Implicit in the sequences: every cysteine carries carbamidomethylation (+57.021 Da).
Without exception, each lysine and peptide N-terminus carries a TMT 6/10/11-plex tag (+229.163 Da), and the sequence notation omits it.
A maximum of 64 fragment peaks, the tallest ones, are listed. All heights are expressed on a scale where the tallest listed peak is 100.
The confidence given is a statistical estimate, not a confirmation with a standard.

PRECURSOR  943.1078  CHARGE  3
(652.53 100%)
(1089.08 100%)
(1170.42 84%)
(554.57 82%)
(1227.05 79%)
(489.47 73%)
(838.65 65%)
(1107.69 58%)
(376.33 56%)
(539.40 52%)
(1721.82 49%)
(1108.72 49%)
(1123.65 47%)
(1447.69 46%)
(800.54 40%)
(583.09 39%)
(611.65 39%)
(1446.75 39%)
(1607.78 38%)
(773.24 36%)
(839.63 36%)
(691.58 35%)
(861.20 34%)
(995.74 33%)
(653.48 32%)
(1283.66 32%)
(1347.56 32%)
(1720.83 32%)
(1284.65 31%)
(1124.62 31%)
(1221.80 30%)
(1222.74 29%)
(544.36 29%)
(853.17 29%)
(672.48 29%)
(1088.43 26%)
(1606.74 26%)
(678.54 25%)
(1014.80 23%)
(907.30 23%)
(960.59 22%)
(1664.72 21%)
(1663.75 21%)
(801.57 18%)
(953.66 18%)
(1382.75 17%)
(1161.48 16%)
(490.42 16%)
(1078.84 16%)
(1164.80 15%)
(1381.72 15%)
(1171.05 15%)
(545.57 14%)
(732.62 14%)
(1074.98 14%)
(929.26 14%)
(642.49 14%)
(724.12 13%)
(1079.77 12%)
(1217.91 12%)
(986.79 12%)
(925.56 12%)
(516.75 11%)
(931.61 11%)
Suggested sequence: TNVQQCYCYCGGPGDWYLK
Reliability: secure
Theoretical neutral mass: 2826.2970 Da
Precursor error: +1.6 ppm
Explained intensity: 72%
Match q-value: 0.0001
Protein match: Metal-response element-binding transcription factor 2 (MTF2, Q9Y483)
Position in protein: 197-215
Residues the ladder does not order: T1-V3, P13-G14
Marked peaks: [(376.33, "y(1)"), (489.47, "y(2)"), (490.42, "y(2) iso1"), (544.36, "b(3)"), (554.57, "y(7)++"), (583.09, "y(8)++"), (611.65, "y(9)++"), (642.49, "b(8)++"), (652.53, "y(3)"), (653.48, "y(3) iso1"), (672.48, "b(4)"), (691.58, "y(10)++"), (724.12, "b(9)++"), (773.24, "y(11)++"), (800.54, "b(5)"), (801.57, "b(5) iso1"), (838.65, "y(4)"), (839.63, "y(4) iso1"), (853.17, "y(12)++"), (861.20, "b(12)++"), (925.56, "y(13)-H2O++"), (929.26, "b(14)-H2O++"), (953.66, "y(5)"), (960.59, "b(6)"), (986.79, "b(15)-H2O++"), (995.74, "b(15)++"), (1014.80, "y(14)++"), (1078.84, "y(15)++"), (1088.43, "b(16)++"), (1107.69, "y(7)"), (1108.72, "y(7) iso1"), (1123.65, "b(7)"), (1124.62, "b(7) iso1"), (1164.80, "y(8)"), (1170.42, "b(17)++"), (1217.91, "b(18)-H2O++"), (1221.80, "y(9)"), (1283.66, "b(8)"), (1284.65, "b(8) iso1"), (1381.72, "y(10)"), (1446.75, "b(9)"), (1606.74, "b(10)"), (1663.75, "b(11)"), (1664.72, "b(11) iso1"), (1720.83, "b(12)")]

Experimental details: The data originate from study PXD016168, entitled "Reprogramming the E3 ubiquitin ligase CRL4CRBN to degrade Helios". The sample originates from Homo sapiens. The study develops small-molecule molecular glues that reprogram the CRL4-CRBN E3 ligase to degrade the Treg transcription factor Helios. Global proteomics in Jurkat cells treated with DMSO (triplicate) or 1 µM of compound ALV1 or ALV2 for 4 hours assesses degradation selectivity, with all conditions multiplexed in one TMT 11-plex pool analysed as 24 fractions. For digestion, trypsin was used. Data were collected with CID fragmentation on Orbitrap Fusion Lumos. Expect fragment mass errors of up to 0.5 m/z.